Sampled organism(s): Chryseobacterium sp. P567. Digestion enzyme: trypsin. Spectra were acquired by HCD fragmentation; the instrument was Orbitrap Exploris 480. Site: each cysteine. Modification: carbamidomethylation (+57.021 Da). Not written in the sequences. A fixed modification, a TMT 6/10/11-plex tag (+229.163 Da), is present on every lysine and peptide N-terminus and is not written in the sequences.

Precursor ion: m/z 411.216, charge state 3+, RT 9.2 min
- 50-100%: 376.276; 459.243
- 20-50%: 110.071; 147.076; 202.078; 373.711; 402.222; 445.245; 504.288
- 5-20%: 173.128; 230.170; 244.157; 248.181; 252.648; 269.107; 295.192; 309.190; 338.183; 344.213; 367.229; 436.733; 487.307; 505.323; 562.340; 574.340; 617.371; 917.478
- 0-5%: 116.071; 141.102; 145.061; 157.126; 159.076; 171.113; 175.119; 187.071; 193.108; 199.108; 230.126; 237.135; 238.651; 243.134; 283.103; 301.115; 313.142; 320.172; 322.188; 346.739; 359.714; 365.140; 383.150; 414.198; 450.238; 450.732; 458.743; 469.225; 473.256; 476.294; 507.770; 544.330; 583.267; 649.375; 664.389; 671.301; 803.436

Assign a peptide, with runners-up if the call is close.
HHIEGNPAGA (prob. 99%)

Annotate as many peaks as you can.
459.243 = b6^2+, 110.071 = immonium H, 504.288 = b2, 402.222 = b5^2+, 147.076 = y2, 373.711 = b4^2+, 230.170 = intact tag, 252.648 = b2^2+, 367.229 = b1, 309.190 = b3^2+, 617.371 = b3, 917.478 = b6, 507.770 = b7^2+, 450.732 = b6-NH3^2+, 450.238 = b6-H2O^2+, 301.115 = EGN internal, 476.294 = a2, 187.071 = EG internal, 283.103 = EGN-H2O internal, 159.076 = EG-CO internal, 243.134 = IE internal, 803.436 = b5, 414.198 = IEGN internal

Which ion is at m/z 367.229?
m/z 367.229 = b1; the first residue (H), charge 1+.

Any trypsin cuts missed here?
The peptide contains none.

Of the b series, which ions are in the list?
b1, b2, b3, b4, b5, b6 and b7.